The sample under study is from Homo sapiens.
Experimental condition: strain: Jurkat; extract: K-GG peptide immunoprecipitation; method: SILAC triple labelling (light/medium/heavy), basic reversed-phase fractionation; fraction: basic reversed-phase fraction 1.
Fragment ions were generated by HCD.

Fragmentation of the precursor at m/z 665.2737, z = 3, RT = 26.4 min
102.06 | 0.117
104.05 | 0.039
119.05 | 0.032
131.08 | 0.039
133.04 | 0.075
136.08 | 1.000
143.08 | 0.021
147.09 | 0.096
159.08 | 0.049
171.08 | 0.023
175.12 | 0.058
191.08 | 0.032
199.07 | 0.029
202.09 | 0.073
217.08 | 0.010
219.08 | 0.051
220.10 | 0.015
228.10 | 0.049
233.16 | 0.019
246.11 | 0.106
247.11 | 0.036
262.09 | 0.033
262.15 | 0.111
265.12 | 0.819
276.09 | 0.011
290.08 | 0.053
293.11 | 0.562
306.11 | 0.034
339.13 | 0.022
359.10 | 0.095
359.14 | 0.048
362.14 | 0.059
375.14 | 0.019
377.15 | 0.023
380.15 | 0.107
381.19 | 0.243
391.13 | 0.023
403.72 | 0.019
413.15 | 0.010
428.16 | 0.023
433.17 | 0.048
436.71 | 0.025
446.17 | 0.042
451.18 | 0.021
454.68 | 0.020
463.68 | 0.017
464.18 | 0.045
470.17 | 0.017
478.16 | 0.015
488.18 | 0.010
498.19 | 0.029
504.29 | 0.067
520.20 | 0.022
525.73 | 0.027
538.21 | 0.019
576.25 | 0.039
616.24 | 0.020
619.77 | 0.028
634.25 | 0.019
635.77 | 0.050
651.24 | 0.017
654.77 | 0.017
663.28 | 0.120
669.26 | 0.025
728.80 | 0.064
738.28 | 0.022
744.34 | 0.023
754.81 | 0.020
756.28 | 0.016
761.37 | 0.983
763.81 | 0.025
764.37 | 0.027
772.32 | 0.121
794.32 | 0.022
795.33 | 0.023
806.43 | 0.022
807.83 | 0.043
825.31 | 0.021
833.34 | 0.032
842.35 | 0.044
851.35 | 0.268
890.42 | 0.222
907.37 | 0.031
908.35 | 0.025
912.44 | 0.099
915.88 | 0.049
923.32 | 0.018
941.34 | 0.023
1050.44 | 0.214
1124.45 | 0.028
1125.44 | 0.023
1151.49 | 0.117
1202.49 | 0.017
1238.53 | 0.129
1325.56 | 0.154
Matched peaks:
m/z 102.06: imm. E
m/z 104.05: imm. M
m/z 131.08: internal SA-28
m/z 133.04: imm. C(cam)
m/z 136.08: imm. Y
m/z 159.08: internal SA
m/z 191.08: internal SM-28
m/z 199.07: internal ES-18
m/z 217.08: internal ES
m/z 219.08: internal SM
m/z 228.10: internal SAS-18
m/z 246.11: internal SAS
m/z 262.09: internal TC[Carbamidomethyl]
m/z 265.12: a2
m/z 290.08: internal C[Carbamidomethyl]E
m/z 293.11: b2
m/z 306.11: internal SMS
m/z 362.14: b3-18
m/z 377.15: internal SASM
m/z 380.15: b3
m/z 381.19: y6^2
m/z 391.13: internal TC[Carbamidomethyl]E
m/z 433.17: b4-18
m/z 436.71: y7-18^2
m/z 451.18: b4
m/z 478.16: internal STC[Carbamidomethyl]E
m/z 488.18: internal TC[Carbamidomethyl]EP
m/z 504.29: y4
m/z 520.20: b5-18
m/z 525.73: y8^2
m/z 538.21: b5
m/z 576.25: y9^2
m/z 619.77: y10^2
m/z 651.24: b6-18
m/z 654.77: y11-17^2
m/z 663.28: y11^2
m/z 669.26: b6
m/z 728.80: y12^2
m/z 738.28: b7-18
m/z 744.34: y6-17
m/z 756.28: b7
m/z 761.37: y6
m/z 763.81: y13-17^2
m/z 772.32: y13^2
m/z 807.83: y14^2
m/z 825.31: b8-18
m/z 842.35: y15-18^2
m/z 851.35: y15^2
m/z 890.42: y7
m/z 907.37: y16-17^2
m/z 915.88: y16^2
m/z 1050.44: y8
m/z 1151.49: y9
m/z 1238.53: y10
m/z 1325.56: y11
Assignment: YESASMSSTC[Carbamidomethyl]EPC[Carbamidomethyl]KSRN
Assignment confidence: 99%
Mods: carbamidomethylation on C10 and carbamidomethylation on C13; Molecular formula: C77H124N24O32S3; Monoisotopic mass: 1992.7976 Da; Explained intensity: 83%; Backbone bonds with an ion: 12 of 16; Protein: Pericentriolar material 1 protein (PCM1, Q15154); Protein's organism: Homo sapiens